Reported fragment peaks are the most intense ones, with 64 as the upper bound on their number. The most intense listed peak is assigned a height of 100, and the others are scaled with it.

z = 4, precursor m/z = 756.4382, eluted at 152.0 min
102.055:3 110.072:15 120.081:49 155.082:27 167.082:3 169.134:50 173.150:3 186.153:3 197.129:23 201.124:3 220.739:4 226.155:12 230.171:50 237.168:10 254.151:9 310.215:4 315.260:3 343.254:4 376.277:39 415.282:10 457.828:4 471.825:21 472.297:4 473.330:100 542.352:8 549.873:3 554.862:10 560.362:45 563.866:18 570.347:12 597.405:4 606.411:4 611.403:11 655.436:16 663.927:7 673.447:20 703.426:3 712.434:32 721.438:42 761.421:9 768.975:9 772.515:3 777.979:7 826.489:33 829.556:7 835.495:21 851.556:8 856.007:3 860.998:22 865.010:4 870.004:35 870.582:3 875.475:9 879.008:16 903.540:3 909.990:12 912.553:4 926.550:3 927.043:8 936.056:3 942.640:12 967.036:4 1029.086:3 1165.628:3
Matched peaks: 376.28 = y1 +K[TMT6plex], 473.33 = y2 +P, 237.17 = y2^2+, 560.36 = y3 +S, 673.45 = y4 +L, 772.52 = y5 +V, 343.25 = b1 +[TMT6plex]-I, 472.30 = b2 +E, 829.56 = b3 +K[TMT6plex], 415.28 = b3^2+, 942.64 = b4 +L, 471.83 = b4^2+, 761.42 = b9^2+, 875.48 = b11^2+ +LD, 542.35 = y3-H2O, 655.44 = y4-H2O, 851.56 = y6-H2O, 554.86 = b6-H3PO4^2+, 611.40 = b7-H3PO4^2+, 712.43 = b9-H3PO4^2+, 768.98 = b10-H3PO4^2+, 826.49 = b11-H3PO4^2+, 870.00 = b12-H3PO4^2+, 909.99 = b12-H2O^2+, 926.55 = b13-H3PO4^2+, 315.26 = a1, 155.08 = internal GP, 169.13 = internal PV-CO, 197.13 = internal PV, 201.12 = internal IS, 254.15 = internal GPV, 310.22 = internal PVL, 102.06 = immonium E, 120.08 = immonium F, 230.17 = tag ion
Plausible peptides: {"[TMT6plex]-IEK[TMT6plex]LPS[Phospho]ISDLDSIFGPVLSPK[TMT6plex]": "probable, 90%", "[TMT6plex]-IEK[TMT6plex]LPSIS[Phospho]DLDSIFGPVLSPK[TMT6plex]": "unlikely, 5%"}
Too few site-determining ions to place the modification firmly.
Modifications: a TMT 6/10/11-plex tag on the N-terminus, a TMT 6/10/11-plex tag on K3, phosphorylation on S6 and a TMT 6/10/11-plex tag on K21; Chemical formula: C128[13C]12H232N26[15N]3O41P; Monoisotopic mass: 3021.7012 Da; Explained intensity: 74%; Bonds covered: 11 of 20; Taxon: Mus musculus; Neutral mass: 3021.724 Da; Residues whose order the peaks leave open: P5-D9, L10-D11, S12-P16

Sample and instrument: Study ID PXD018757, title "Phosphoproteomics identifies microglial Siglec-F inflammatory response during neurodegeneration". Sample origin: Mus musculus. Experimental condition: method: TMT labelled, phosphopeptide enrichment, LC-MS/MS. Proteolytic enzyme: trypsin. Fragmentation: HCD.